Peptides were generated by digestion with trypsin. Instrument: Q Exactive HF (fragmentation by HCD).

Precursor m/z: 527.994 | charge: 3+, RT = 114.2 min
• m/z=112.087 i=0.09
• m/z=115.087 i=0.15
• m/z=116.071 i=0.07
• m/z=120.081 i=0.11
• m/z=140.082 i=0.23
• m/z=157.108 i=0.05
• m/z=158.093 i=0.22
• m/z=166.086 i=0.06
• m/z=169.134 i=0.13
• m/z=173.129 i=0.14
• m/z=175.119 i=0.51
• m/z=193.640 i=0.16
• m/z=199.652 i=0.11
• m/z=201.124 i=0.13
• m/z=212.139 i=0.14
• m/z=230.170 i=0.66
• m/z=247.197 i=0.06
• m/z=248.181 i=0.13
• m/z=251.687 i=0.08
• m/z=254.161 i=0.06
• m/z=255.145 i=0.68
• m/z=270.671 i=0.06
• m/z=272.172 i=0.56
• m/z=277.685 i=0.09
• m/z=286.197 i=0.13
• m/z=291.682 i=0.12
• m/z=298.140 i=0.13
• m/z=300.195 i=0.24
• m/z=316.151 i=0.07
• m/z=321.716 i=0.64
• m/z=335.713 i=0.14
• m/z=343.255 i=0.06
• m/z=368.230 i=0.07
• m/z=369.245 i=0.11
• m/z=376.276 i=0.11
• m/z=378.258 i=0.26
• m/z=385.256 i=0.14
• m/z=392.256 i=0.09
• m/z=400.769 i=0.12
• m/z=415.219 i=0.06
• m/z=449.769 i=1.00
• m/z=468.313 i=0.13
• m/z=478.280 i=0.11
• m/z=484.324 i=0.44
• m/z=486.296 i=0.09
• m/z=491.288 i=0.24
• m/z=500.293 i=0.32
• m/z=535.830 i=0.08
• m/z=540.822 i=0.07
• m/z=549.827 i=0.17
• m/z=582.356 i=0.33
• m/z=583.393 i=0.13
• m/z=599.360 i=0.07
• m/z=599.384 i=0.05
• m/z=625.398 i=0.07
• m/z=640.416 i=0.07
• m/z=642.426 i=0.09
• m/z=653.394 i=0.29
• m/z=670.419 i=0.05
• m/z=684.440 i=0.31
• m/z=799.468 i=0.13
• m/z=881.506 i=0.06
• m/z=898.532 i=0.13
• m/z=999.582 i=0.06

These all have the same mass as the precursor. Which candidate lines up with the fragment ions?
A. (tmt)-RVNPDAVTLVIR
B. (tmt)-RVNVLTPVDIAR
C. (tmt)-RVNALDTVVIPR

Pick C, (tmt)-RVNALDTVVIPR. Count of matched b and y ions: 5 for A, 4 for B and 19 for C.

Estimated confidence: firm
Fragment matches:
  112.09 imm. R-NH3
  157.11 y(1)-H2O
  158.09 y(1)-NH3
  173.13 internal TV-CO
  175.12 y(1)
  193.64 b(1)^2
  201.12 internal TV
  230.17 cleaved tag
  254.16 y(2)-H2O
  255.15 y(2)-NH3
  272.17 y(2)
  291.68 b(3)-NH3^2
  298.14 internal DTV-H2O
  300.20 b(3)^2
  316.15 internal DTV
  335.71 b(4)^2
  368.23 y(3)-NH3
  385.26 y(3)
  392.26 b(5)^2
  415.22 internal DTVV
  449.77 b(6)^2
  468.31 b(2)-NH3
  484.32 y(4)
  491.29 b(7)-H2O^2
  500.29 b(7)^2
  540.82 b(8)-H2O^2
  549.83 b(8)^2
  582.36 b(3)-NH3
  583.39 y(5)
  599.36 b(9)^2
  599.38 b(3)
  642.43 a(4)
  653.39 b(4)-NH3
  670.42 b(4)
  684.44 y(6)
  799.47 y(7)
  881.51 b(6)-NH3
  898.53 b(6)
  999.58 b(7)